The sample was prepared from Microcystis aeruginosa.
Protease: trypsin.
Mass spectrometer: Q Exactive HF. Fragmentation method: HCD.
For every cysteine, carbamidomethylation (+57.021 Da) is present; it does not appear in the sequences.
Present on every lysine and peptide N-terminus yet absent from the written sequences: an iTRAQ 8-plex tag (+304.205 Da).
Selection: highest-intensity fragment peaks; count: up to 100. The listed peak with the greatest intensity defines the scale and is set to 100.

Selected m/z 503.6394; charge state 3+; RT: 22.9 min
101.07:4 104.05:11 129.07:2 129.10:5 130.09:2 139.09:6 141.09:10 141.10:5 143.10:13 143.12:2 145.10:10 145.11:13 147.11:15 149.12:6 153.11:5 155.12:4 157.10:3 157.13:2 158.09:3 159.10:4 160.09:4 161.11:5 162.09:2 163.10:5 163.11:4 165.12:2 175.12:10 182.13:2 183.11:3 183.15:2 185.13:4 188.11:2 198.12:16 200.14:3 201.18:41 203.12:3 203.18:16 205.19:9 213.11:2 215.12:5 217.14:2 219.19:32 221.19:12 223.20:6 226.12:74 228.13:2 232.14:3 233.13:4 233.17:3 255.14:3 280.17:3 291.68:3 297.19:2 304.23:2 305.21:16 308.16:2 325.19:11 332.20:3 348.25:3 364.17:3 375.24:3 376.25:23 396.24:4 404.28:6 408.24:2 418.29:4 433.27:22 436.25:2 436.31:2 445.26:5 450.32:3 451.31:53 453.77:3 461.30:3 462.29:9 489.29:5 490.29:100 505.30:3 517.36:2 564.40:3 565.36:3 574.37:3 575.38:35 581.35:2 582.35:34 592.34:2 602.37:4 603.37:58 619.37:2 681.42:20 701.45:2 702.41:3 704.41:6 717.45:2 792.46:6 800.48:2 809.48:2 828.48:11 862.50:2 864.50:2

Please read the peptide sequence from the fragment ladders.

From precursor m/z 503.6394 and charge 3+, the neutral mass comes to 1507.896 Da.

Starting from water plus a proton (19.018), the y series reads from the C-terminus:
y1 451.31: +432.29 = K(+304.21)
y2 582.35: +131.04 = M
y3 681.42: +99.07 = V
y4 809.48: +128.06 = Q
Last y ion to whole peptide (MH+): 699.42 = residues left unassigned

b-ion series, N-terminus onward, starting at 1.007 (a proton):
b1 376.25: +375.24 = A with the terminal +304.21
b2 433.27: +57.02 = G
b3 490.29: +57.02 = G
b4 603.37: +113.08 = L/I
b6 828.48: +225.11 = a gap that could be P + Q
MH+ less water exceeds the last b ion by 662.41, corresponding to residues left unassigned

Joining the ladders at b 603.37 and y 809.48: 97.06 = P

It matches AGGIPQVMK, which is 1507.901 Da by calculation. Caveat: nothing in these steps tells L from I.

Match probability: 0.99
Interpreted peaks:
- 101.07: imm Q
- 104.05: imm M
- 198.12: int. PQ-CO
- 200.14: int. QV-CO
- 226.12: int. PQ
- 228.13: int. QV
- 291.68: y2++
- 305.21: tag ion
- 325.19: int. PQV
- 348.25: a1
- 376.25: b1
- 433.27: b2
- 445.26: y5-NH3++
- 451.31: y1
- 453.77: y5++
- 462.29: a3
- 490.29: b3
- 575.38: a4
- 582.35: y2
- 603.37: b4
- 681.42: y3
- 792.46: y4-NH3
- 809.48: y4
- 828.48: b6